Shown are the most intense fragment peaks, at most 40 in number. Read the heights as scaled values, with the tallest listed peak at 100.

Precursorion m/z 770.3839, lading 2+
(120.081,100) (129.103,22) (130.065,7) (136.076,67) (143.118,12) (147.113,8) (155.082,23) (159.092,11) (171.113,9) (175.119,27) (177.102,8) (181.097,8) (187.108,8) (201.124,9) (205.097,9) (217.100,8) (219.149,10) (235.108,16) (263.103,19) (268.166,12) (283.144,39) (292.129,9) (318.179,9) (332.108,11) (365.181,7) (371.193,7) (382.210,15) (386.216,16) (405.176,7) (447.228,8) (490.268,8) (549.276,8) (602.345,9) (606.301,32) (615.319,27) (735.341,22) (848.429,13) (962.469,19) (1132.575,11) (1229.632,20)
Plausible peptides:
1) YFPGLNLEGYPNR: 0.99
Mods: none
Chemical formula: C72H102N18O20
Mass error: +1.0 ppm
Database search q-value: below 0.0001
Protein: Alpha-aminoadipic semialdehyde synthase, mitochondrial (Aass, Q99K67)
Species: Mus musculus
Peptide ends: one end was not made by the enzyme
Order taken from the database: Y1-F2, G4-L5, P11-N12
Annotation: 175.119 [y1 +R], 386.216 [y3 +PN], 549.276 [y4 +Y], 606.301 [y5 +G], 735.341 [y6 +E], 848.429 [y7 +L], 962.469 [y8 +N], 1132.575 [y10 +GL], 1229.632 [y11 +P], 615.319 [y11 2+], 283.144 [a2], 143.118 [internal GL-CO], 155.082 [internal PG], 171.113 [internal GL], 268.166 [internal PGL], 382.210 [internal PGLN], 120.081 [Imm-F], 136.076 [Imm-Y]

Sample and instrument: Sample origin: Mus musculus. The protease here was trypsin. The mass spectrometer used was Q Exactive HF, with HCD as the fragmentation method.